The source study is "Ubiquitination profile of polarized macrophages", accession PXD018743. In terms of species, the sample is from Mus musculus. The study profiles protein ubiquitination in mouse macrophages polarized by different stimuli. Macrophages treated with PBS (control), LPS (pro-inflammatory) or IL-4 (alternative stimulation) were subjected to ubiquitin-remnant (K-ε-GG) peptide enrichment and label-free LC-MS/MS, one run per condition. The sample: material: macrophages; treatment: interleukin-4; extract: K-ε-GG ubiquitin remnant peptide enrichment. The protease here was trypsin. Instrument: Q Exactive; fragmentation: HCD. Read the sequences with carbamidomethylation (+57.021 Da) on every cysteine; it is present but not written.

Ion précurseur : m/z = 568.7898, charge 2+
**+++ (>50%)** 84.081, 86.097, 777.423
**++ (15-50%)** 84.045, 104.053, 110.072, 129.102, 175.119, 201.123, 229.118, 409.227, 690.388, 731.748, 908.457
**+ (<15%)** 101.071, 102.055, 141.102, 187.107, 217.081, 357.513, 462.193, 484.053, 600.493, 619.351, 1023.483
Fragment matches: 175.119 [y1]; 619.351 [y4]; 690.388 [y5]; 777.423 [y6]; 908.457 [y7]; 1023.483 [y8]; 229.118 [b2]; 201.123 [a2]; 86.097 [imm. L/I]; 104.053 [imm. M]
Plausible peptides:
  LDMSAK(gg)TTR	99%
PTMs: a diglycine remnant of ubiquitin on K6
Elemental formula: C45H81N15O17S
Monoisotopic mass: 1135.5656 Da
Share of listed intensity explained: 58%
Bond coverage: 6 of 8
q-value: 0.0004
Organism: Mus musculus
Neutral mass: 1135.565 Da
Residues the ladder does not order: K6-T8